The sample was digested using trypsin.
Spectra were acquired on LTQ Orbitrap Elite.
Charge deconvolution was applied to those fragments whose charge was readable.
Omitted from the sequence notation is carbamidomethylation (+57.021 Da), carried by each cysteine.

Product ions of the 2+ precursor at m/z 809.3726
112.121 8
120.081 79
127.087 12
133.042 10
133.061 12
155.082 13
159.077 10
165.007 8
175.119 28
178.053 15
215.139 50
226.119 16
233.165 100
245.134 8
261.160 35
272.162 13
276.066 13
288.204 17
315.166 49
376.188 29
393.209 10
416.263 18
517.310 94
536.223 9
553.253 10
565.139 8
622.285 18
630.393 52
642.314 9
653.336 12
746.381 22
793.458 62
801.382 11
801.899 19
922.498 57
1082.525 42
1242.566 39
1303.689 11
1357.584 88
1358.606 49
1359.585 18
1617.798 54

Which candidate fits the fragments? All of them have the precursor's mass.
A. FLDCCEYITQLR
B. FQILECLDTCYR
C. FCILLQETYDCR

Option A.

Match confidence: 0.99
Fragment matches: y1 at 175.119, y2 at 288.204, y3 at 416.263, y4 at 517.310, y5 at 630.393, y6 at 793.458, y7 at 922.498, y8 at 1082.525, y9 at 1242.566, y10 at 1357.584, b2 at 261.160, b3 at 376.188, b4 at 536.223, a2 at 233.165, int. IT at 215.139, int. DC at 276.066, int. DCCE at 565.139, F immonium at 120.081, C(cam) immonium at 133.042